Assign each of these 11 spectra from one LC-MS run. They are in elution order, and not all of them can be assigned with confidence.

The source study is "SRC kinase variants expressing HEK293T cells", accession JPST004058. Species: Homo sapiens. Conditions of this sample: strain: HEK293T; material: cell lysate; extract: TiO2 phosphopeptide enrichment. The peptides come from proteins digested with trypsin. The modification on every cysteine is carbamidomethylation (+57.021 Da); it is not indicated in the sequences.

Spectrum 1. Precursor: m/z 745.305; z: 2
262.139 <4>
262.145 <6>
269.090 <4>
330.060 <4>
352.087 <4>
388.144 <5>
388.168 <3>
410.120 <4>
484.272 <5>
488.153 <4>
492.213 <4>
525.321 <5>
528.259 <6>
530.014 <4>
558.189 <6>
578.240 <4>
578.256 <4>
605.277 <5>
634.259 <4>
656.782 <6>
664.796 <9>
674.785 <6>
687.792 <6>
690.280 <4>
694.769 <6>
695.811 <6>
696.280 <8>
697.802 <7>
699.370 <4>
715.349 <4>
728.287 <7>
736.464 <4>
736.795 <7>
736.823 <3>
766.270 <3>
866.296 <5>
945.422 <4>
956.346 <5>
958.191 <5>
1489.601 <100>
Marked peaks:
262.14 y2 +DK
578.24 y5 +SND
687.79 y12++
388.14 b4
736.80 parent-NH3++
1489.60 parent
Peptide call: DNSALNCHSNDDK - 90%
Measured neutral mass: 1488.595 Da
Stretches of unproven order: N2-A4, L5-H8, S9-D11, D12-K13

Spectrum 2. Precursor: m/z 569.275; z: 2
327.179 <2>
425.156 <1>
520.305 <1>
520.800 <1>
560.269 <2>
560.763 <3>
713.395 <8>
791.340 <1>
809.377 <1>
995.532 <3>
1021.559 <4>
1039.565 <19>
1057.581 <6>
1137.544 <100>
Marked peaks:
713.40 y7
425.16 b3 +RTS(ph)
327.18 b3-H3PO4
791.34 b7-H2O
560.27 parent-H2O++
560.76 parent-NH3++
1137.54 parent
Peptide call: RTS(ph)PSSLPGR - 55%; alternatively RT(ph)SPSSLPGR - 5%
Measured neutral mass: 1136.535 Da

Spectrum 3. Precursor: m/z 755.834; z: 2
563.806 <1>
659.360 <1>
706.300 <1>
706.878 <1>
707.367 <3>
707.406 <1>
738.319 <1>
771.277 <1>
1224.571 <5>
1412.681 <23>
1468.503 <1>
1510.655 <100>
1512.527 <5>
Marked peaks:
659.36 y6
1224.57 y11
563.81 y11-H3PO4++
1510.66 parent
Peptide call: GNDPLTSS(ph)PGRSSR - 40%; alternatively GNDPLTS(ph)SPGRSSR - 10%; alternatively GNDPLT(ph)SSPGRSSR - 5%
Measured neutral mass: 1509.653 Da

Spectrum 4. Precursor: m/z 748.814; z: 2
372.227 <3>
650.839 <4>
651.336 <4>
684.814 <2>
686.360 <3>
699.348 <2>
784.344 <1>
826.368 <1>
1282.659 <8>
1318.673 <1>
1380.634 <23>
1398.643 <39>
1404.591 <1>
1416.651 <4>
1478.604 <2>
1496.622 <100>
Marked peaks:
372.23 y3 +PQK
826.37 y7
784.34 b6
686.36 b6-H3PO4
1496.62 parent
Peptide call: RYPS(ph)SISSS(ph)PQK - 25%; alternatively RYPSS(ph)ISSS(ph)PQK - 15%; alternatively RYPS(ph)SISS(ph)SPQK - 15%; alternatively RYPS(ph)SIS(ph)SSPQK - 10%
Measured neutral mass: 1495.613 Da

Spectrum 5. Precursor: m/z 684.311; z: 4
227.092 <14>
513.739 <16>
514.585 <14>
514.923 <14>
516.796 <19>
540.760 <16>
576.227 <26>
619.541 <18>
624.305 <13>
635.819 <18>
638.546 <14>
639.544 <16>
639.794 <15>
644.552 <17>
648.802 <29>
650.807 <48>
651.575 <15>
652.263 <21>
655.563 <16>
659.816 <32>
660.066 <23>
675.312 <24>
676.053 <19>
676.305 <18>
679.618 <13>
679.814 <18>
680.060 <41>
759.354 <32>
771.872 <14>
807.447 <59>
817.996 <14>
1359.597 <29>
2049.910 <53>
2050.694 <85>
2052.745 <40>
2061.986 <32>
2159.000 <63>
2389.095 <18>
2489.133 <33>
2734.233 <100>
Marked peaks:
807.45 y7
516.80 y9++ +PK
514.59 y14+++
2061.99 y18
2159.00 y19 +P
2489.13 y22 +TND
576.23 b6
513.74 b10++
659.82 parent-H3PO4++++
679.81 parent-H2O++++
680.06 parent-NH3++++
2734.23 parent
514.92 y14+++ isotope
660.07 parent-H3PO4++++ isotope
Peptide call: GSTTNDPPKQS(ph)PGSTS(ph)PKPPHTLSR - 50%; alternatively GSTTNDPPKQS(ph)PGS(ph)TSPKPPHTLSR - 15%; alternatively GSTTNDPPKQSPGS(ph)TS(ph)PKPPHTLSR - 10%; alternatively GSTTNDPPKQS(ph)PGST(ph)SPKPPHTLSR - 5%
Measured neutral mass: 2733.215 Da

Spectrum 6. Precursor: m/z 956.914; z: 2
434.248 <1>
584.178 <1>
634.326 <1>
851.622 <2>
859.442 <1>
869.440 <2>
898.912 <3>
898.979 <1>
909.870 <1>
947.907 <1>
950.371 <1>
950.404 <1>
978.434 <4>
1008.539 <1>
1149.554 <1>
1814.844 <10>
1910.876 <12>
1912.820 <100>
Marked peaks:
978.43 y9
1149.55 b11-H3PO4
947.91 parent-H2O++
1912.82 parent
Peptide call: RGS(ph)LPDTQPSQGPST(ph)PK - 25%; alternatively RGS(ph)LPDTQPSQGPS(ph)TPK - 15%; alternatively RGSLPDT(ph)QPSQGPST(ph)PK - 10%; alternatively RGSLPDT(ph)QPSQGPS(ph)TPK - 5%
Measured neutral mass: 1911.813 Da

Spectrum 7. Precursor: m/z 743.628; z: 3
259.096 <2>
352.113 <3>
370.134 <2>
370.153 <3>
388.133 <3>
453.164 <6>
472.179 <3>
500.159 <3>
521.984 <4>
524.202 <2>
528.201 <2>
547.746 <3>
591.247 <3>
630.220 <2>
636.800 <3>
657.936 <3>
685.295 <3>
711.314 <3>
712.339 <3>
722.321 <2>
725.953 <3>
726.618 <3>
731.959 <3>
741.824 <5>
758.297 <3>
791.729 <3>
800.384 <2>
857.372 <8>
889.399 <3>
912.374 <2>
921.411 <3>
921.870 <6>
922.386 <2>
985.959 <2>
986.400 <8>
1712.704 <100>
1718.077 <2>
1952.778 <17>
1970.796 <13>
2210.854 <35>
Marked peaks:
547.75 y8++
591.25 y9++ +S
685.30 y11++ +TS
1712.70 y14 +PMD
1970.80 y16 +EE
259.10 b2 +EE
388.13 b3 +E
912.37 y15-H2O++
1952.78 y16-H2O
Peptide call: EEEEPMDTSSVTHTEHY(ph)K - 85%
Measured neutral mass: 2227.862 Da
Stretches of unproven order: P5-D7, T8-S9, V11-K18

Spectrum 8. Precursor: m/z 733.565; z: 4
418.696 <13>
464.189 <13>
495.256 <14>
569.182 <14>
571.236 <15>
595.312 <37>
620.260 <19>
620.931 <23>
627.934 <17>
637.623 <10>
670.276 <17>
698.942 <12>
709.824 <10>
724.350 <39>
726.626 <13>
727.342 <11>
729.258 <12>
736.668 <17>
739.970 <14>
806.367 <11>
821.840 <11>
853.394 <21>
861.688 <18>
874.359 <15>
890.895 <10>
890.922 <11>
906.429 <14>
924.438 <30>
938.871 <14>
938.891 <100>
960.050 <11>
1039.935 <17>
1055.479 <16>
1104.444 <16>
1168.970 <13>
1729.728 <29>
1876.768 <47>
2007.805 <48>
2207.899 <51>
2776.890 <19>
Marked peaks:
595.31 y5
724.35 y6 +E
853.39 y7 +E
924.44 y8 +A
1055.48 y9 +M
874.36 b14++
1876.77 b15 +E
938.89 b15++
2007.81 b16 +M
1039.94 b17++ +A
2207.90 b18 +E
1104.44 b18++
1168.97 b19++ +E
906.43 y8-H2O
821.84 b13-H2O++
1729.73 b14-H2O
Peptide call: IERDS(ph)REHEEPTTSEMAEETYSPK - 45%; alternatively IERDSREHEEPT(ph)TSEMAEETYSPK - 25%; alternatively IERDSREHEEPTT(ph)SEMAEETYSPK - 10%; alternatively IERDSREHEEPTTS(ph)EMAEETYSPK - 10%
Measured neutral mass: 2930.231 Da

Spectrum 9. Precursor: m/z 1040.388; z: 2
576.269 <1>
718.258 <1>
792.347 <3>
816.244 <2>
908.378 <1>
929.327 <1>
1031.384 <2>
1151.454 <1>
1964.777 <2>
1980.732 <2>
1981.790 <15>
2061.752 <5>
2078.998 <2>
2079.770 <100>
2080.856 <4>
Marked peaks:
576.27 y5
792.35 y7 +ES
1151.45 y10 +EDD
816.24 b7
929.33 b8 +I
1031.38 parent-H2O++
2079.77 parent
Peptide call: FS(ph)GEEGEIEDDESGTENR - 60%
Measured neutral mass: 2078.761 Da

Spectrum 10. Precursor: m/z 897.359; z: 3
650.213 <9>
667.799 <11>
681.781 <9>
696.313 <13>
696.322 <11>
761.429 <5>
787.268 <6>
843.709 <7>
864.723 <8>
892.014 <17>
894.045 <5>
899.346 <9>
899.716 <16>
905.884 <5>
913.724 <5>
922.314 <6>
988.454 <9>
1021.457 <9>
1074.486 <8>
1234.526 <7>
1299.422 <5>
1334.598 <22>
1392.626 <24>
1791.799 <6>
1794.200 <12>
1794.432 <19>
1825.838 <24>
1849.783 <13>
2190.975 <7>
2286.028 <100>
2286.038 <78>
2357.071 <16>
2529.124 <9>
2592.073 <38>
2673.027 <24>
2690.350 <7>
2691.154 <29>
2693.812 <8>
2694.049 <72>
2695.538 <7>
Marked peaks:
1074.49 y9
1334.60 y11 +PY
667.80 y11++
696.31 y12++ +G
1849.78 y16
1299.42 b11
650.21 b11++
Peptide call: DGDEKT(ph)DEEAEGPYSDNEMLTHK - 60%
Measured neutral mass: 2689.055 Da

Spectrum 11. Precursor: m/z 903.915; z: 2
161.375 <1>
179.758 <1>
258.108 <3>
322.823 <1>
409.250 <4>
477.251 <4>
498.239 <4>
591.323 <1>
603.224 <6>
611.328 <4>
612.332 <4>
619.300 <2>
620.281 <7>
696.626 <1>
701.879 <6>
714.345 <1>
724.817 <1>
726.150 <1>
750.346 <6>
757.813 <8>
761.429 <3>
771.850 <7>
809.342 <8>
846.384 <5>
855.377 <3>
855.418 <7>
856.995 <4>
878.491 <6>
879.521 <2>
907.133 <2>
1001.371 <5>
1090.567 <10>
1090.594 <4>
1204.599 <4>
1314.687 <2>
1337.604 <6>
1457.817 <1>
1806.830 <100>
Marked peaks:
498.24 y4
611.33 y5 +L
878.49 y8 +PVA
1090.57 y10 +PD
1204.60 y11 +N
603.22 b5
1806.83 parent
Peptide call: (pyro)-QQS(ph)PVNPDPVALDAHR - 90%
Measured neutral mass: 1805.815 Da
Stretches of unproven order: Q1-V5, P7-D8, P9-A11, D13-R16